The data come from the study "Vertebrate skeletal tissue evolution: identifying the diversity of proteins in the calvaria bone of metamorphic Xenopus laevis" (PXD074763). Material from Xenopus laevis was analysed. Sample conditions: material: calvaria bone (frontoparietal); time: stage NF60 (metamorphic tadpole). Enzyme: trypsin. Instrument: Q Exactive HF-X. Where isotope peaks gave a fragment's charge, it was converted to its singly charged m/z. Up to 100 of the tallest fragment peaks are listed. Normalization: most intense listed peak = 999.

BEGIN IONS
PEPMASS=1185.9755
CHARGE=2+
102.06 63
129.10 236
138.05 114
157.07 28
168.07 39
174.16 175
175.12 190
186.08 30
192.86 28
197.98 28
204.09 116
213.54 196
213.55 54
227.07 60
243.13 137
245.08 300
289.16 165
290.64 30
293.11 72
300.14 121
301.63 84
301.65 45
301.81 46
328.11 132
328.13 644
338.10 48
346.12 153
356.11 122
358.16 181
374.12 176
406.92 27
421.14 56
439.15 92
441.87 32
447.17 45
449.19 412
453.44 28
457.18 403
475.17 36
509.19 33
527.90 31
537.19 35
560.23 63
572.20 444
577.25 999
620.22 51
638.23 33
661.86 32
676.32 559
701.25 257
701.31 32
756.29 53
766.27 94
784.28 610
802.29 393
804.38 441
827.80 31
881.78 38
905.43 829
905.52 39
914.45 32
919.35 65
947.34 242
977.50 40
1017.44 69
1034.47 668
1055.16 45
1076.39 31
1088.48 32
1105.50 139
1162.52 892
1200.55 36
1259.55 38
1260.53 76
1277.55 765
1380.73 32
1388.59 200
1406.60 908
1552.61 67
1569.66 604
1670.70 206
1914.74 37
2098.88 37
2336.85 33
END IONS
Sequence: C(pyrocam)ALEDETYEDGAETQVQC(cam)NR
Certainty: 0.70
Neutral mass: 2369.936 Da
Identified fragments:
175.12  y(1)
289.16  y(2)
449.19  y(3)
577.25  y(4)
676.32  y(5)
804.38  y(6)
905.43  y(7)
1034.47  y(8)
1105.50  y(9)
1162.52  y(10)
1277.55  y(11)
1406.60  y(12)
1569.66  y(13)
1670.70  y(14)
328.13  b(3)
457.18  b(4)
572.20  b(5)
701.25  b(6)
802.29  b(7)
560.23  y(4)-NH3
1017.44  y(8)-NH3
1088.48  y(9)-NH3
1259.55  y(11)-H2O
1260.53  y(11)-NH3
1388.59  y(12)-H2O
784.28  b(7)-H2O
947.34  b(8)-H2O
1076.39  b(9)-H2O
300.14  a(3)
227.07  int(ED-H2O)
243.13  int(LE)
245.08  int(ED)
293.11  int(YE)
328.11  int(DET-H2O)
346.12  int(DET)
356.11  int(EDE-H2O)
358.16  int(LED)
374.12  int(EDE)
475.17  int(EDET)
509.19  int(DETY)
102.06  imm(E)